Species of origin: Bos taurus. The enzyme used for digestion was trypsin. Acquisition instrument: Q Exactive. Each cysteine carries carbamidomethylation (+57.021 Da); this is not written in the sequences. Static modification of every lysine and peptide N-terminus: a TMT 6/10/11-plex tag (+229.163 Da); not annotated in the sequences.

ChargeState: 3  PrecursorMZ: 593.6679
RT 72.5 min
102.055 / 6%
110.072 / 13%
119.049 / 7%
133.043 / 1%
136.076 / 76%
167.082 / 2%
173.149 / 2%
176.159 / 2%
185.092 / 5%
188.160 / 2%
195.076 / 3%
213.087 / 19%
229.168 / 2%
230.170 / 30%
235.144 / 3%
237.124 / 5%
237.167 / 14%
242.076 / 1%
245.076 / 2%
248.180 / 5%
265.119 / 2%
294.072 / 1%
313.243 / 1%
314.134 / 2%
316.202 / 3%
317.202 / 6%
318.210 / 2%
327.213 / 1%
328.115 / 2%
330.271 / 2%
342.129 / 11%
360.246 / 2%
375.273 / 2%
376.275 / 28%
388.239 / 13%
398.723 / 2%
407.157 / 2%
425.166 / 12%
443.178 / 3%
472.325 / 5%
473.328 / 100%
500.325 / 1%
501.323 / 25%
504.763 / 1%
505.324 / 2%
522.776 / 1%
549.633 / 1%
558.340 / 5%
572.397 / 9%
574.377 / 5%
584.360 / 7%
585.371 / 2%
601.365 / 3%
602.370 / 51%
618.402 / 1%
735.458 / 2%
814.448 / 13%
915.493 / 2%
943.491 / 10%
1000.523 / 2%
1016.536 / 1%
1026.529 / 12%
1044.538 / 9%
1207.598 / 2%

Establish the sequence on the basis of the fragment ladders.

The precursor's neutral mass is 1777.982 Da, given m/z 593.6679 and charge 3+.

y ladder from the C-terminus, baseline water + proton = 19.018:
y1 376.275: +357.257 = K(+229.16)
y2 473.328: +97.053 = P
y3 572.397: +99.069 = V
y4 735.458: +163.061 = Y
Intact peptide (MH+) less the final y ion: 1043.53 = residues left unassigned

b series, N-terminal end first, starting from the mass of a proton (1.007):
b1 317.202: +316.195 = S with the terminal +229.16
b2 388.239: +71.037 = A
b3 501.323: +113.084 = L/I
b4 602.370: +101.047 = T
b6 814.448: +212.078 = a gap that fits D + P (order open)
b7 943.491: +129.043 = E
b8 1044.538: +101.047 = T
b9 1207.598: +163.060 = Y
Final b -> MH+ less water: 553.38 = residues left unassigned

That gives SALT[212.078]ETYVPK; these steps do not settle the rest. L is written for L/I.

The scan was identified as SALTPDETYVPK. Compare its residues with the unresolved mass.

- PD: calculated 212.080, observed 212.078
Calculated mass 1777.987 Da; observed 1777.982 Da.

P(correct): 99%
Interpreted peaks: 102.055 (imm E) | 136.076 (imm Y) | 185.092 (int. PD-28) | 213.087 (int. PD) | 230.170 (intact tag) | 237.124 (int. TY-28) | 237.167 (y2^2) | 245.076 (int. DE) | 265.119 (int. TY) | 314.134 (int. TPD) | 317.202 (b1) | 342.129 (int. PDE) | 360.246 (a2) | 376.275 (y1) | 388.239 (b2) | 443.178 (int. TPDE) | 473.328 (y2) | 501.323 (b3) | 572.397 (y3) | 574.377 (a4) | 584.360 (b4-18) | 602.370 (b4) | 735.458 (y4) | 814.448 (b6) | 915.493 (a7) | 943.491 (b7) | 1026.529 (b8-18) | 1044.538 (b8) | 1207.598 (b9)